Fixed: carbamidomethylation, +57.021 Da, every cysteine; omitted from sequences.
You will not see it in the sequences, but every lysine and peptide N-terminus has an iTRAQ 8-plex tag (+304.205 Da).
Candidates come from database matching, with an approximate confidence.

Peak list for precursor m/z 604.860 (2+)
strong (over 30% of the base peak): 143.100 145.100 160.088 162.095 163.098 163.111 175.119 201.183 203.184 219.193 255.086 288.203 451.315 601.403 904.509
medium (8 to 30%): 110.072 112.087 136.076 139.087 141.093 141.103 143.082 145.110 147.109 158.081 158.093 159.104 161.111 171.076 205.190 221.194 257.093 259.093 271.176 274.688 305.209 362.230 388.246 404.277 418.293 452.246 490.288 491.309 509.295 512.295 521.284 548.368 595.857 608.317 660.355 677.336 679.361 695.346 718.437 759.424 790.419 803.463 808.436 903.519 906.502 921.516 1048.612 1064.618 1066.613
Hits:
- TSDSLLLR	99%
PTMs: only the fixed ones
Formula: C45[13C]7H93N14[15N]O17
Intensity explained: 23%
Bond coverage: 6 of 7
Protein: Tenascin-X (TNXB, P22105)
Location: 1074-1081
Neutral mass: 1207.705 Da
Identified fragments: 175.119 y1 +R, 288.203 y2 +L, 601.403 y5 +SLL, 803.463 y7 +SD, 608.317 b3 +TSD, 695.346 b4 +S, 808.436 b5 +L, 921.516 b6 +L, 158.093 y1-NH3, 271.176 y2-NH3, 677.336 b4-H2O, 790.419 b5-H2O, 595.857 p-H2O 2+, 112.087 imm. R-NH3

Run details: The specimen is from Homo sapiens. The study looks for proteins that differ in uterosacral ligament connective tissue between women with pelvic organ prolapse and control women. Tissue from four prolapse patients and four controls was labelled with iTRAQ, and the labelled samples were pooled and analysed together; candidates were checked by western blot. Sample conditions: material: uterosacral ligament connective tissue. Proteolytic enzyme: trypsin. Instrument | Q Exactive.